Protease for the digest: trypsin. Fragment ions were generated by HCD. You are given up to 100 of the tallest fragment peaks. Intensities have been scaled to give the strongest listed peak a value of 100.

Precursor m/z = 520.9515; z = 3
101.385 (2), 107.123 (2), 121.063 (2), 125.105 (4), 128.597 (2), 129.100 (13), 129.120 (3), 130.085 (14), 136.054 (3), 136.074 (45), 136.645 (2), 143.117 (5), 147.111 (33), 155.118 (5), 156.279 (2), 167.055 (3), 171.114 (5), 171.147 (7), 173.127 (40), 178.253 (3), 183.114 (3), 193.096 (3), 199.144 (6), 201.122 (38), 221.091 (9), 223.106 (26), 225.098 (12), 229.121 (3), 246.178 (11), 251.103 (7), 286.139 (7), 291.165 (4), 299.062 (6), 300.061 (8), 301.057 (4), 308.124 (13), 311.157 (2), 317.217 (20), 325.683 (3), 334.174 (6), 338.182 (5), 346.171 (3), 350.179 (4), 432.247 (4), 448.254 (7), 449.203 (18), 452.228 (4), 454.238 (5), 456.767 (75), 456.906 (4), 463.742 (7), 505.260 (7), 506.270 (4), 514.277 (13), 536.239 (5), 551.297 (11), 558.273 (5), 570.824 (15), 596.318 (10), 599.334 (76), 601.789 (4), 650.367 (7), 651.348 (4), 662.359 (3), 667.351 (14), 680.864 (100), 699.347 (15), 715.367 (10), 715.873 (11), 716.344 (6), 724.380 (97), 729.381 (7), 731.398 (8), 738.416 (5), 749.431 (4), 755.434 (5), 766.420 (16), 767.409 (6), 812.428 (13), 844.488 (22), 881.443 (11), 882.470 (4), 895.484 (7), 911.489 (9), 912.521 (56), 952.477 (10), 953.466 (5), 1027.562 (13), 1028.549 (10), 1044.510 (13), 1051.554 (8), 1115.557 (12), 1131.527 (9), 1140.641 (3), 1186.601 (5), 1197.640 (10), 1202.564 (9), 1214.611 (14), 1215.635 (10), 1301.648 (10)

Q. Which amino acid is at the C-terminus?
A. Residue: lysine (K).

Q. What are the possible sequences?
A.
1. LSYGLDPNRIDAVK | very strong, 99%

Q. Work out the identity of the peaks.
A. 147.111 y1 +K | 246.178 y2 +V | 317.217 y3 +A | 432.247 y4 +D | 912.521 y8 | 456.767 y8^2 | 1027.562 y9 +D | 514.277 y9^2 | 1140.641 y10 +L | 570.824 y10^2 | 1197.640 y11 +G | 599.334 y11^2 | 680.864 y12^2 +Y | 724.380 y13^2 +S | 201.122 b2 +LS | 129.100 y1-H2O | 130.085 y1-NH3 | 895.484 y8-NH3 | 448.254 y8-NH3^2 | 715.367 y13-H2O^2 | 715.873 y13-NH3^2 | 183.114 b2-H2O | 346.171 b3-H2O | 699.347 b13-NH3^2 | 173.127 a2 | 143.117 int(GL-CO) | 171.114 int(GL) | 193.096 int(YG-CO) | 221.091 int(YG) | 223.106 int(SY-CO) | 251.103 int(SY) | 286.139 int(GLD) | 308.124 int(SYG) | 334.174 int(YGL) | 449.203 int(YGLD) | 596.318 int(PNRID) | 667.351 int(PNRIDA) | 136.074 imm(Y)

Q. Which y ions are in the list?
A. y1, y2, y3, y4, y8, y9, y10, y11, y12 and y13.

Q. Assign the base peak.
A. That's y12^2 at m/z 680.864, in other words the last 12 residues (YGLDPNRIDAVK), charge 2+.

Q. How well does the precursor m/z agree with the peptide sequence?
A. The m/z should be 520.9509 in theory, so the error is +1.2 ppm.